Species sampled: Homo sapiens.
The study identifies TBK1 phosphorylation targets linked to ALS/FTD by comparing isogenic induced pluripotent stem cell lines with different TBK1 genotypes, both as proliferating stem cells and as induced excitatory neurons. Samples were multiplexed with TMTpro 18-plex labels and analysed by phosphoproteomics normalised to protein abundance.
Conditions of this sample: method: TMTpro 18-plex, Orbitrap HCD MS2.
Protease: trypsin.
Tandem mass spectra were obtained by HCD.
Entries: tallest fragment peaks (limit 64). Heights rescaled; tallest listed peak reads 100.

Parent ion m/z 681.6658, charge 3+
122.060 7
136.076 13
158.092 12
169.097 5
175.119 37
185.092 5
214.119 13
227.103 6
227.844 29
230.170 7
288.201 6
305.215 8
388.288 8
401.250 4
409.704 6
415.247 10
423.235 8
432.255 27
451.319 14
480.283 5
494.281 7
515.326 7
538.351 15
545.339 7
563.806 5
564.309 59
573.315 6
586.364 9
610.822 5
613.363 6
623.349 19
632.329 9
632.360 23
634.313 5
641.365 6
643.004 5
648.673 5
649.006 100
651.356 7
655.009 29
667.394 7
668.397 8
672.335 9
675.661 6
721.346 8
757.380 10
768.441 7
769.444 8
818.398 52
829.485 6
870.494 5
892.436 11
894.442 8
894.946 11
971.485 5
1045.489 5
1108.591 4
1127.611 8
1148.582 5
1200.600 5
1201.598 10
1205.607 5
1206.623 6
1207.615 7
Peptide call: (+304.21)-RAAPEASGT(+79.97)PSSDAVSR (prob. 98%)
PTMs: a TMTpro tag on the N-terminus and phosphorylation on T9 | Elemental formula: C74[13C]7H137N24[15N]2O33P | Precursor mass error: +0.1 ppm | Explained intensity: 51% | Backbone bonds with an ion: 7 of 16 | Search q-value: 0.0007 | Organism: Homo sapiens | Observed mass: 2041.976 Da | Order not fixed by the main ion series: R1-E5, A6-S7, G8-T9, S12-D13, A14-S16
Peak annotations:
  158.092 y1-NH3
  169.097 internal AP
  175.119 y1
  185.092 internal PS
  227.103 internal PE
  305.215 intact tag
  409.704 y8 2+
  415.247 b5 2+
  432.255 y4
  494.281 b7 2+
  515.326 b2-NH3
  564.309 b9-H3PO4 2+
  586.364 b3-NH3
  634.313 y6
  649.006 precursor-H3PO4 3+
  675.661 precursor-H2O 3+
  721.346 y7
  757.380 b13-H3PO4 2+
  818.398 y8
  829.485 b5
  1045.489 y11-H3PO4
  1127.611 b9-H3PO4